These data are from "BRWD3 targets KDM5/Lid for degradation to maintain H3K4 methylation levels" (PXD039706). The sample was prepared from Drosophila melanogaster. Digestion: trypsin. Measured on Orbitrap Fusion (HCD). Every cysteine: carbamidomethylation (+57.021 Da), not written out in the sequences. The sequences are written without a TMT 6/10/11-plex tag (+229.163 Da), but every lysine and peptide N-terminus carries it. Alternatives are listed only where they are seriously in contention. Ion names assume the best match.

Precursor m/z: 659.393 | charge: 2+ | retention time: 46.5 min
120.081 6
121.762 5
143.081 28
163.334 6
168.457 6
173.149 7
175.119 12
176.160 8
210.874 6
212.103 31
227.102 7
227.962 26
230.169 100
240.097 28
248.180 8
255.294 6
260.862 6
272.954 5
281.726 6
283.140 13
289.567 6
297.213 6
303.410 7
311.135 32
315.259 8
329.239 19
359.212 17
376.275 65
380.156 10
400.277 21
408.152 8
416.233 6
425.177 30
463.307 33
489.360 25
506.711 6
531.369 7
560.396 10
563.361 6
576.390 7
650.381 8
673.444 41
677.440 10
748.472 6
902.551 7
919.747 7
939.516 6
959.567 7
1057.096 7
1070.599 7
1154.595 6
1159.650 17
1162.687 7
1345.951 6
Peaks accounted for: y1 376.275, y2 463.307, y4 677.440, y5 748.472, y7 902.551, y8 959.567, b1 359.212, b2 416.233, precursor-H2O²⁺ 650.381, GPG internal 212.103, GPGA internal 283.140, cleaved tag 230.169
Best hit: EGPGALTSK
Estimated probability: 0.98
Molecular formula: C52[13C]8H102N12[15N]2O18; Share of listed intensity explained: 38%; Bonds covered: 6 of 8; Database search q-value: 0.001; Protein's organism: Drosophila melanogaster